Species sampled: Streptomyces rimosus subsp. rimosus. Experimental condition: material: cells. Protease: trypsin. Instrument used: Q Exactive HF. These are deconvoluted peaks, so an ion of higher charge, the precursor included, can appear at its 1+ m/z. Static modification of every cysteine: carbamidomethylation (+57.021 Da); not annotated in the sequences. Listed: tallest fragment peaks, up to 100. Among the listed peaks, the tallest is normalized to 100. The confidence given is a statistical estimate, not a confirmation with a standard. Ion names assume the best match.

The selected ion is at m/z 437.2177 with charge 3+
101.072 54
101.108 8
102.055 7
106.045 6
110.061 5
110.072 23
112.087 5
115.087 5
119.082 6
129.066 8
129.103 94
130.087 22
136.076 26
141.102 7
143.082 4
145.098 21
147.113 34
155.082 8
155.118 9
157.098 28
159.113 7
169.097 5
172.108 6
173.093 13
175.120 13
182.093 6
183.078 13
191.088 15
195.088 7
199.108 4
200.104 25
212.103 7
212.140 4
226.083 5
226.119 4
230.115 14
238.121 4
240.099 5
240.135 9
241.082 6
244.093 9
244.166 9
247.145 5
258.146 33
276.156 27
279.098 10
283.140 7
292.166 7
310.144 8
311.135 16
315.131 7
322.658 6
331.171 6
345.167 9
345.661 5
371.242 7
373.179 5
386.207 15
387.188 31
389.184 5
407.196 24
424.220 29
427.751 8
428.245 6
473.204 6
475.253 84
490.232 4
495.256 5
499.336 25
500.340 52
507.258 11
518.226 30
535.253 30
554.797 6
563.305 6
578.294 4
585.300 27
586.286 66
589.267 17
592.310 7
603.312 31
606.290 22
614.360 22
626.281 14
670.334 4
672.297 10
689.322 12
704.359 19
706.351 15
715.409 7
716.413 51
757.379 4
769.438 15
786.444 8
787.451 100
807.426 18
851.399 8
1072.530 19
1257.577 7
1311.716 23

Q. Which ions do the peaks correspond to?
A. 147.113: y1 +K, 276.156: y2 +E, 475.253: y4 +AQ, 603.312: y5 +Q, 704.359: y6 +T, 292.166: b2 +KY, 407.196: b3 +D, 535.253: b4 +Q, 606.290: b5 +A, 129.103: y1-18, 130.087: y1-17, 258.146: y2-18, 386.207: y3-18, 387.188: y3-17, 585.300: y5-18, 586.286: y5-17, 757.379: y7-18, 389.184: b3-18, 518.226: b4-17, 589.267: b5-17, 689.322: b6-18, 345.167: b6-18^2+, 345.661: b6-17^2+, 101.108: a1, 507.258: a4, 578.294: a5, 315.131: int DQA, 101.072: immonium Q, 102.055: immonium E, 136.076: immonium Y

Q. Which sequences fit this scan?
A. KYDQATQAQEK, probability 0.99

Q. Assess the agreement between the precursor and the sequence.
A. The calculated m/z is 437.2176, so the error is +0.2 ppm.

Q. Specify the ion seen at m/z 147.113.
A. Identity of m/z 147.113: y1 - the last residue (K), charge 1+.

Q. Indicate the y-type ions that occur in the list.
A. y1, y2, y4, y5 and y6.